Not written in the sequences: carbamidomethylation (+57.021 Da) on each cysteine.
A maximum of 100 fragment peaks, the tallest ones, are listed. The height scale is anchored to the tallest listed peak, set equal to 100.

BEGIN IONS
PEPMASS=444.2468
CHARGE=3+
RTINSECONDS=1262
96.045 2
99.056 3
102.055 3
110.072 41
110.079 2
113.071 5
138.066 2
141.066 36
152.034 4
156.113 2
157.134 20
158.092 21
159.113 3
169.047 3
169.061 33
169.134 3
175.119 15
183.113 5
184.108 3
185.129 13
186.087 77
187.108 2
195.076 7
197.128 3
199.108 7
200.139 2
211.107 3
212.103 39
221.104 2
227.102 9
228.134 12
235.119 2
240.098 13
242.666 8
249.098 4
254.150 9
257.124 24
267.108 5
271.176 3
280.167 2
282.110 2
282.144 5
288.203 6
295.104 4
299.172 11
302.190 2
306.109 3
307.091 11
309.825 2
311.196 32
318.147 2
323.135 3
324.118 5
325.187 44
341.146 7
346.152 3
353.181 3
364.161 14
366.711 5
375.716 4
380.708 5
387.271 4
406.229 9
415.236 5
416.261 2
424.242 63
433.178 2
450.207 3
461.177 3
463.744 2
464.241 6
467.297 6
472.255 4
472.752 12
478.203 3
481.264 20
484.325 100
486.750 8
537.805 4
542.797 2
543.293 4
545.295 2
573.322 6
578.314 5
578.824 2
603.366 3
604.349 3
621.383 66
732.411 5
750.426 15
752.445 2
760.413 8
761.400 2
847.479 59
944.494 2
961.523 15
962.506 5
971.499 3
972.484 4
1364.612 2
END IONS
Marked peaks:
| m/z | ion |
|---|---|
| 175.119 | y1 +R |
| 288.203 | y2 +L |
| 387.271 | y3 +V |
| 484.325 | y4 +P |
| 242.666 | y4^2 |
| 621.383 | y5 +H |
| 311.196 | y5^2 |
| 750.426 | y6 +E |
| 375.716 | y6^2 |
| 847.479 | y7 +P |
| 424.242 | y7^2 |
| 961.523 | y8 +N |
| 481.264 | y8^2 |
| 537.805 | y9^2 +L |
| 573.322 | y10^2 +A |
| 186.087 | b2 +AN |
| 257.124 | b3 +A |
| 271.176 | y2-NH3 |
| 467.297 | y4-NH3 |
| 732.411 | y6-H2O |
| 366.711 | y6-H2O^2 |
| 415.236 | y7-H2O^2 |
| 944.494 | y8-NH3 |
| 472.255 | y8-H2O^2 |
| 472.752 | y8-NH3^2 |
| 169.061 | b2-NH3 |
| 240.098 | b3-NH3 |
| 353.181 | b4-NH3 |
| 158.092 | a2 |
| 157.134 | int. AL-CO |
| 169.134 | int. PV-CO |
| 184.108 | int. NP-CO |
| 185.129 | int. AL |
| 197.128 | int. PV |
| 199.108 | int. PE-CO |
| 200.139 | int. LN-CO |
| 212.103 | int. NP |
| 227.102 | int. PE |
| 228.134 | int. LN |
| 235.119 | int. HP |
| 249.098 | int. EH-H2O |
| 267.108 | int. EH |
| 299.172 | int. NAL |
| 323.135 | int. NPE-H2O |
| 325.187 | int. LNP |
| 341.146 | int. NPE |
| 346.152 | int. PEH-H2O |
| 364.161 | int. PEH |
| 478.203 | int. NPEH |
| 102.055 | imm E |
| 110.072 | imm H |
Likeliest peptide: ANALNPEHPVLR (confidence 0.99)
Modified residues: none
Monoisotopic mass: 1329.7153 Da
Cleavages seen: 10 of 11
Source protein: Pyruvate:ferredoxin oxidoreductase (nifJ, B0MBA7)
Location: 205-216
Organism: Anaerostipes caccae
Order not shown by the fragments: A1-N2

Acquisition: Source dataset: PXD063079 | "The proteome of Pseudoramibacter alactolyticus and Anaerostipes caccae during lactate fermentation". Species listed for the study: Anaerostipes caccae and Pseudoramibacter alactolyticus. The digesting enzyme was trypsin. MS2 spectra: HCD, acquired on Q Exactive.